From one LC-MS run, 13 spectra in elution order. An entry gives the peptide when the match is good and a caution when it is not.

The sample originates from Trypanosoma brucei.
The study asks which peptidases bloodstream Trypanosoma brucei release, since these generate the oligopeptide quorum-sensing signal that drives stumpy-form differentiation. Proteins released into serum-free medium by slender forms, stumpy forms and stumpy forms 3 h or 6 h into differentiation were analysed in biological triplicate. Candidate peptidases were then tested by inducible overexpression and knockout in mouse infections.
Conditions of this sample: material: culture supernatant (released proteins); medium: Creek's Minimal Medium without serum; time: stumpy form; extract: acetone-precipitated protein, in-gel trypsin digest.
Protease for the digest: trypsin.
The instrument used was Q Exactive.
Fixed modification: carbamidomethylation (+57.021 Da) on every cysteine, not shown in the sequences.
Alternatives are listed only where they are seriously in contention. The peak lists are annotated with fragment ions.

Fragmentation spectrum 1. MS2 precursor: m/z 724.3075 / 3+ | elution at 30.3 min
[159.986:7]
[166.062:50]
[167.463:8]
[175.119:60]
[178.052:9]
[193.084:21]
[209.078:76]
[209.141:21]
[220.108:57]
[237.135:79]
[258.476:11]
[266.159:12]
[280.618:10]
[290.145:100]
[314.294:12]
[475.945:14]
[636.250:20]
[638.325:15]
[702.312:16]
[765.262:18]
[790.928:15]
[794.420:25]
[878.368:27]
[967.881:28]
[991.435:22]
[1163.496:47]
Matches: no peptide assigned

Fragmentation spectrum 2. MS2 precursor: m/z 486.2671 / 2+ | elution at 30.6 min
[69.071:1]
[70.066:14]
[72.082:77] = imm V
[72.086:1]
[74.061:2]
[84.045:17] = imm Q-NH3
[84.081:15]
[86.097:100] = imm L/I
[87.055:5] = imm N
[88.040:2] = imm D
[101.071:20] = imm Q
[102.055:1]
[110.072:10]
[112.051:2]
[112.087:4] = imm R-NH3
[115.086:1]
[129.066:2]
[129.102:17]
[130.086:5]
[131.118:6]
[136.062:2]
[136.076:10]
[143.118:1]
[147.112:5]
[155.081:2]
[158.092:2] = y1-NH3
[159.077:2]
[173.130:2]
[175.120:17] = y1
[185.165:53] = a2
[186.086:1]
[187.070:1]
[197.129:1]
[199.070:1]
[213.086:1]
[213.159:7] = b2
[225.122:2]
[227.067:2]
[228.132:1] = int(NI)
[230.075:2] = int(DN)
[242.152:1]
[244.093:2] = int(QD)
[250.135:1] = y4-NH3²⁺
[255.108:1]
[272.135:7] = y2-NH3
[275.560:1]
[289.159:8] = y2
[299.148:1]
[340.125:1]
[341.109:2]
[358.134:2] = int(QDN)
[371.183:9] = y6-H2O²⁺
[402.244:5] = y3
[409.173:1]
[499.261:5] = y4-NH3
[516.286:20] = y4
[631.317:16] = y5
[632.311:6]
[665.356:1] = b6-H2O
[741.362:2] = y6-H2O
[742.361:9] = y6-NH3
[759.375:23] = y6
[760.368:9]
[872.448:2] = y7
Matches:
#1 VLQDNINR, 98%

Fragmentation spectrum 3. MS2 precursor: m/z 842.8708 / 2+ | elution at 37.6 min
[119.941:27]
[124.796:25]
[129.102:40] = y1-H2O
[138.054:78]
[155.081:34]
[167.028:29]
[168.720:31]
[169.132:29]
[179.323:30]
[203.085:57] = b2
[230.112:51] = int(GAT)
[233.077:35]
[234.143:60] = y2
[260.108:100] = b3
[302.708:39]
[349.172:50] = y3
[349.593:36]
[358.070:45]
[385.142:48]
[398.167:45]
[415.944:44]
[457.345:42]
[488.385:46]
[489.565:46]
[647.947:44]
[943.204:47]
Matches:
#1 MAGATADSSDASSAIDSK, 60%

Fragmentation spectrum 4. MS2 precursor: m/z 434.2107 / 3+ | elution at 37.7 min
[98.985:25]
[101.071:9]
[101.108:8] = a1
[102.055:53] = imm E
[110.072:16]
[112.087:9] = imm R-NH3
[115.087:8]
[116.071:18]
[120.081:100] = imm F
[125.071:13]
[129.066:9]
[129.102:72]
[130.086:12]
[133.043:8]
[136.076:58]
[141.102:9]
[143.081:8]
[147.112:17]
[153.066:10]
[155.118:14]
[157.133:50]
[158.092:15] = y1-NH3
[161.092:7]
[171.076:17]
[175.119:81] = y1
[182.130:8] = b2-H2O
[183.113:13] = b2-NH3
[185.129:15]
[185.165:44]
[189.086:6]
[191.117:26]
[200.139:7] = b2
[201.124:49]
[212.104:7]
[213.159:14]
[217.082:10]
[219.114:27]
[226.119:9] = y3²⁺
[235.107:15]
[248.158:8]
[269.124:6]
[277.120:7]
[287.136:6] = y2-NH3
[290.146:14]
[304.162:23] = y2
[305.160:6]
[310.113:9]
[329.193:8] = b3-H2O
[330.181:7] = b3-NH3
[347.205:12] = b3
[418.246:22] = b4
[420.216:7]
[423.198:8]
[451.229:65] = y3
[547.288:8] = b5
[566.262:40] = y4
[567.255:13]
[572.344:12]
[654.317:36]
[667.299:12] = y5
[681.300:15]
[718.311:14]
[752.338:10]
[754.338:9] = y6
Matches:
#1 KAFAESTDFER, 99%

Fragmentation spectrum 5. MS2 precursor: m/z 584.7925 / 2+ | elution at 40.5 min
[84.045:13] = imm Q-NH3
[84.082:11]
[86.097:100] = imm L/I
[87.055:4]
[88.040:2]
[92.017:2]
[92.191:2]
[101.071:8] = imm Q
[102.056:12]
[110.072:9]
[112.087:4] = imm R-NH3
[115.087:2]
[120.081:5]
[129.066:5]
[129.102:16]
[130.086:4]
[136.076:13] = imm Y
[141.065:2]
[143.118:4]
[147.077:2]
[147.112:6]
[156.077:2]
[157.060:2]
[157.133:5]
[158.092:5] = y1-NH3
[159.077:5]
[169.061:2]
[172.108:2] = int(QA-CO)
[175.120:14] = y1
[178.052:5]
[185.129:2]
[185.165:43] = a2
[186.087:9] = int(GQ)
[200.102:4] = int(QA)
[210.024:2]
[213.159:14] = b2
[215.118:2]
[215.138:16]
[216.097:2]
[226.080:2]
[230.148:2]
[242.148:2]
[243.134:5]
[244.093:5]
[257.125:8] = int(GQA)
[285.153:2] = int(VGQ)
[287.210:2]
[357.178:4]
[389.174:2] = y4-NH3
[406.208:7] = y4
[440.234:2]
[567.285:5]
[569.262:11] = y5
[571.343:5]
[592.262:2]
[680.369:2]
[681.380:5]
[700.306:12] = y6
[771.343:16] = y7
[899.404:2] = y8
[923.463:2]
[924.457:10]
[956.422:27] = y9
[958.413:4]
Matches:
#1 LVGQAMYSSGR, 98%

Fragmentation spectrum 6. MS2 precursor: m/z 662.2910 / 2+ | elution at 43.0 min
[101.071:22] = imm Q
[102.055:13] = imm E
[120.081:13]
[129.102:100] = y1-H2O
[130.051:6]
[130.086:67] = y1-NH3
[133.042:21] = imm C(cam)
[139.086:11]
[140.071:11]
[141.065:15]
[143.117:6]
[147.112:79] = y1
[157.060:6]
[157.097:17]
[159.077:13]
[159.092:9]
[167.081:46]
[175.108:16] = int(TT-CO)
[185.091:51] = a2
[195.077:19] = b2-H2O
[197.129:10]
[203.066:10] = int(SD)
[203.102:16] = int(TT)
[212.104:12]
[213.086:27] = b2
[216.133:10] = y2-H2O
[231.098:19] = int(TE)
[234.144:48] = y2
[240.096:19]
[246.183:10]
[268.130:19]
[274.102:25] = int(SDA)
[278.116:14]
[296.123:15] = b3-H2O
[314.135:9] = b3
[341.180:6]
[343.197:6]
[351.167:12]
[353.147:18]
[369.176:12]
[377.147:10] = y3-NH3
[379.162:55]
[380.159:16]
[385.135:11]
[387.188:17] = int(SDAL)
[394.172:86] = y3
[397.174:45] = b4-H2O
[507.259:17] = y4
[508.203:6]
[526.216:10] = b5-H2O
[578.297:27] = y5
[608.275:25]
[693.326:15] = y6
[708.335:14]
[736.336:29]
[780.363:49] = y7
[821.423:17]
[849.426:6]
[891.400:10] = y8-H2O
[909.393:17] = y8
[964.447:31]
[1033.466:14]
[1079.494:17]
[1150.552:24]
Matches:
#1 [-17.0265]-QTTTESDALCSK, 99%

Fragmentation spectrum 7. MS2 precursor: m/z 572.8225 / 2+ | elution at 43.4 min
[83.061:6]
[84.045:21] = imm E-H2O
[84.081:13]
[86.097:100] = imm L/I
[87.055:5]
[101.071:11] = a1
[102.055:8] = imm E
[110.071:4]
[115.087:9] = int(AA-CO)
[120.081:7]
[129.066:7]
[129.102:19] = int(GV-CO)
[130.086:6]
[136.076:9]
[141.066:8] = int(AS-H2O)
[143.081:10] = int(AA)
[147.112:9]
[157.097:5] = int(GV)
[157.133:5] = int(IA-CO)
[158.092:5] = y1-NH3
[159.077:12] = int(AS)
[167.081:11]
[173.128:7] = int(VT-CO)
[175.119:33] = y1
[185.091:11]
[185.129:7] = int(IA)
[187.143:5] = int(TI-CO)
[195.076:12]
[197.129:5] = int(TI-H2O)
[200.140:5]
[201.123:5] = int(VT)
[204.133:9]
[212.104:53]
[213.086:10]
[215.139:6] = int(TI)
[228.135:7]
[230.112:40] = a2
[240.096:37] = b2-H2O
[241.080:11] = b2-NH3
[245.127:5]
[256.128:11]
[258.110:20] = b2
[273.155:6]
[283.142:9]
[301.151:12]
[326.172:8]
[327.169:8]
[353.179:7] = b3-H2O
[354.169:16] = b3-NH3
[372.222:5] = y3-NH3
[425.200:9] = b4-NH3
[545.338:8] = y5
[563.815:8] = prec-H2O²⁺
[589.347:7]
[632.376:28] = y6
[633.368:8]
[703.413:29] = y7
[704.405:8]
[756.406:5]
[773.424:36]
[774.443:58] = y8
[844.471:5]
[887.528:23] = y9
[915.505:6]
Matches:
#1 QEIAASGVTIR, 90%

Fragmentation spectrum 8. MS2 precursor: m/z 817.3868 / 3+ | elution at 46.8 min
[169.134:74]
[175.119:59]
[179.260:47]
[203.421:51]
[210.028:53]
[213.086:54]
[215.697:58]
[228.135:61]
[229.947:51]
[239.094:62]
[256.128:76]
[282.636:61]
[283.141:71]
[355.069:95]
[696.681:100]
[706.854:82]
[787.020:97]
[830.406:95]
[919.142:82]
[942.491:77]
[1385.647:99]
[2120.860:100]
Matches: no reliable match

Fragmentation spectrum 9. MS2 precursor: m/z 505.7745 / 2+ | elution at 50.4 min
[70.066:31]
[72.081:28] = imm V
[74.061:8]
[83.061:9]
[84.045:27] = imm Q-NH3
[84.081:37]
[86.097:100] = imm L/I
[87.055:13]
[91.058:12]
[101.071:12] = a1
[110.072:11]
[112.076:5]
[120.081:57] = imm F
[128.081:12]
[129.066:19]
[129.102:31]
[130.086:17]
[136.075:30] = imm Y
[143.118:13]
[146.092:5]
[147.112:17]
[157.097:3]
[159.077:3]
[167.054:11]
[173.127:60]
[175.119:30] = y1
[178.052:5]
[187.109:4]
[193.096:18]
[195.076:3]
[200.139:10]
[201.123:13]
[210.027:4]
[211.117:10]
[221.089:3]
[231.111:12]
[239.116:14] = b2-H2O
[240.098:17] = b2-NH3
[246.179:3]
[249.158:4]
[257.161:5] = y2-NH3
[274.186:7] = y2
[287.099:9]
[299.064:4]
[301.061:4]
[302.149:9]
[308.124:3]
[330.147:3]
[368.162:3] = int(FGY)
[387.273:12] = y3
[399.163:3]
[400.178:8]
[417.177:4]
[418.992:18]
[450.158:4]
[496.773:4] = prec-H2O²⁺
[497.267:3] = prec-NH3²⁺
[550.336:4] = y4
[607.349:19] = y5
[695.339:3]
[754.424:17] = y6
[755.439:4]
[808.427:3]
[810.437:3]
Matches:
#1 QQFGYIVR, 95%

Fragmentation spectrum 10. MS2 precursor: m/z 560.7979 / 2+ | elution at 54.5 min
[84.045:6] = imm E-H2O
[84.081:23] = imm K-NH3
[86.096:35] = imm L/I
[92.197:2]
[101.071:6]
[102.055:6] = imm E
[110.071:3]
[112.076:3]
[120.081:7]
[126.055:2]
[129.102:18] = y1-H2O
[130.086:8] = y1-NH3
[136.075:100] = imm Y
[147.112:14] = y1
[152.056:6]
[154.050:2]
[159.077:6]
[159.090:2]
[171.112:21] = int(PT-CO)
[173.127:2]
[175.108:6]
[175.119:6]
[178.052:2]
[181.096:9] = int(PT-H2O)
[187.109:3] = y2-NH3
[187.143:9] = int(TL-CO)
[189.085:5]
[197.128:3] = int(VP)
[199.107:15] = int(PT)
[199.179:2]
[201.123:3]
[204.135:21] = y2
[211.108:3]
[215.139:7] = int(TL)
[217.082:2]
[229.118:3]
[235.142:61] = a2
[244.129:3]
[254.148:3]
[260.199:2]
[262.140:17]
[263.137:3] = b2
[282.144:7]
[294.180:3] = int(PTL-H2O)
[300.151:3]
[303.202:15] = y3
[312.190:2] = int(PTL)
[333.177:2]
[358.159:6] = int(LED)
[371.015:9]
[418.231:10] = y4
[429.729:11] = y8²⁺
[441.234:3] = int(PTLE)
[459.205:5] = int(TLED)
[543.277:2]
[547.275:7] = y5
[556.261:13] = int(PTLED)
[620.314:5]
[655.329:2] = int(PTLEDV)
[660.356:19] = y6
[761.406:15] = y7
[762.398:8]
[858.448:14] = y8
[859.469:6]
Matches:
#1 YVPTLEDVGK, 99%

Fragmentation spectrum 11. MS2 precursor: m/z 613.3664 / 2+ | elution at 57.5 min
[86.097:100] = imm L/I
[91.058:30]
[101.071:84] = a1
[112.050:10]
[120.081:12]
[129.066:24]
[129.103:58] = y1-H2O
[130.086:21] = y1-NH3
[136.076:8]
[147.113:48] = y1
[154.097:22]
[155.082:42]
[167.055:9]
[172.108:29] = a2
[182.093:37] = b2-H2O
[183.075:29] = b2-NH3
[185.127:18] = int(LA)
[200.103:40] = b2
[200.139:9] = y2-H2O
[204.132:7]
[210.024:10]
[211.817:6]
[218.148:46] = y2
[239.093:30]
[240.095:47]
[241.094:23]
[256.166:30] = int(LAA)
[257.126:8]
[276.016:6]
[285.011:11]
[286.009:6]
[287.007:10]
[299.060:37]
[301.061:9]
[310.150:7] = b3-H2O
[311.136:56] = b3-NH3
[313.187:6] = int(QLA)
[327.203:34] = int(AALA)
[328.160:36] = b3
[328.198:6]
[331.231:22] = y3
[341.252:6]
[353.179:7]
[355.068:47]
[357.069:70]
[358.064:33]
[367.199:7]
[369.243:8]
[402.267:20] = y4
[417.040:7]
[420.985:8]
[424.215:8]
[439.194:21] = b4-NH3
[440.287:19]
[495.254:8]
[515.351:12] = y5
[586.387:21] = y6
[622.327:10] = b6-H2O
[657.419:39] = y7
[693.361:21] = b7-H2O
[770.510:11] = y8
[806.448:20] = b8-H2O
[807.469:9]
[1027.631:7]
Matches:
#1 QAQQLAALALAK, 99%

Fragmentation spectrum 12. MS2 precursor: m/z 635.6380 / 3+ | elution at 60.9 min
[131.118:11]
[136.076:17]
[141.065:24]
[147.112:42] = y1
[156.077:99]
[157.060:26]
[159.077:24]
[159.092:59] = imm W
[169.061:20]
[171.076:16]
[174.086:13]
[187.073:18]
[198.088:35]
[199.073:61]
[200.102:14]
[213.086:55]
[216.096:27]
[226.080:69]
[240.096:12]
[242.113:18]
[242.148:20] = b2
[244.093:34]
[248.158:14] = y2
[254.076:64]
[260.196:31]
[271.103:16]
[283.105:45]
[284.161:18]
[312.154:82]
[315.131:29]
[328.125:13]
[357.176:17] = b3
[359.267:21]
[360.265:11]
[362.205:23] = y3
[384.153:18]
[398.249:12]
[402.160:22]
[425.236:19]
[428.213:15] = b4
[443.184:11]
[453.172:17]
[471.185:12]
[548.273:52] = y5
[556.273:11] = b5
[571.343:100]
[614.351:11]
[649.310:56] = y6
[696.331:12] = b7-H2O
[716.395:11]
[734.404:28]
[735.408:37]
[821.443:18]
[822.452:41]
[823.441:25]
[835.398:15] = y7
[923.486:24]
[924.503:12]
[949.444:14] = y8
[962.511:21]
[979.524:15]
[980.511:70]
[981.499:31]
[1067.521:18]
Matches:
#1 IQDAQASIENWTGENTK, 99%

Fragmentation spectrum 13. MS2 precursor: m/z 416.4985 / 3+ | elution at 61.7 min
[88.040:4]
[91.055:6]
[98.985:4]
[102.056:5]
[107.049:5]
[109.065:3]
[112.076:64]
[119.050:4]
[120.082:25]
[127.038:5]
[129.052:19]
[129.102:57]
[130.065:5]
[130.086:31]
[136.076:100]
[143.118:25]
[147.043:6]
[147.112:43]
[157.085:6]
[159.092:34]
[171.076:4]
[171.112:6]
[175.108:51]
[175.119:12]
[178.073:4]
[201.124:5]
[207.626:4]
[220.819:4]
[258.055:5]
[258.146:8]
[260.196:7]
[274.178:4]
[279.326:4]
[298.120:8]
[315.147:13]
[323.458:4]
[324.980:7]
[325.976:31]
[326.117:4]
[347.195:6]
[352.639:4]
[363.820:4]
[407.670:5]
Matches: no peptide assigned